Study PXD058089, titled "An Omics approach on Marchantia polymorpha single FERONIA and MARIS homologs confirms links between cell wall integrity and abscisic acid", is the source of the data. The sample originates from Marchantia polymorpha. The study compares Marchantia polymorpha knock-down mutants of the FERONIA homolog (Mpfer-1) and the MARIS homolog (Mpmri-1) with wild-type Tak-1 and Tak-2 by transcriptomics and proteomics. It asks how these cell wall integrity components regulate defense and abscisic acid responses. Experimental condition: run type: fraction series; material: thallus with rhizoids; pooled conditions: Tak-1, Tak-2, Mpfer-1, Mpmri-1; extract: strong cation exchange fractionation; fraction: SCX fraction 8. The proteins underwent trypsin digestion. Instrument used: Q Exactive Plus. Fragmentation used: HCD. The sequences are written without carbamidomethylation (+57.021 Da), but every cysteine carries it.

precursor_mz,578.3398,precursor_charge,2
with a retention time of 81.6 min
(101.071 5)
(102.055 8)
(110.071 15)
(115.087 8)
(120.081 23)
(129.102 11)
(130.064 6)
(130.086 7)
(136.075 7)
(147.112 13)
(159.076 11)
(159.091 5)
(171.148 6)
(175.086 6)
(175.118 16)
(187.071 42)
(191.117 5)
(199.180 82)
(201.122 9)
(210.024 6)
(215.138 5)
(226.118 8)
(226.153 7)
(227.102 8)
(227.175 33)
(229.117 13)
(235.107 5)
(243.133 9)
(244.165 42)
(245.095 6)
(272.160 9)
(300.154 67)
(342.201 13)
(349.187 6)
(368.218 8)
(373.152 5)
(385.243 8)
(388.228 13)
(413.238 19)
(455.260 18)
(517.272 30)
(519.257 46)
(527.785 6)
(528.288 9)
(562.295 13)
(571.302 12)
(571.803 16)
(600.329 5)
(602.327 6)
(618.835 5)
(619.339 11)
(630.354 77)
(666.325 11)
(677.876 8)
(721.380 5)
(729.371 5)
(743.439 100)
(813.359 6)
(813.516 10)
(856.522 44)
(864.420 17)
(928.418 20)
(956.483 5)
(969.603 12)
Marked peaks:
- E immonium, 102.06
- a2, 159.08
- y1, 175.12
- b2, 187.07
- int. LL-CO, 199.18
- int. EL-CO, 215.14
- int. LL, 227.18
- int. EL, 243.13
- a3, 272.16
- b3, 300.15
- a4, 385.24
- y3, 388.23
- b4, 413.24
- y4, 517.27
- y5, 630.35
- y6, 743.44
- y7, 856.52
- y8, 969.60
Candidate: GELLLLENVR [99%]
PTMs: none; Mass error: -0.8 ppm; Bonds covered: 7 of 9; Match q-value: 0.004; Protein's organism: Marchantia polymorpha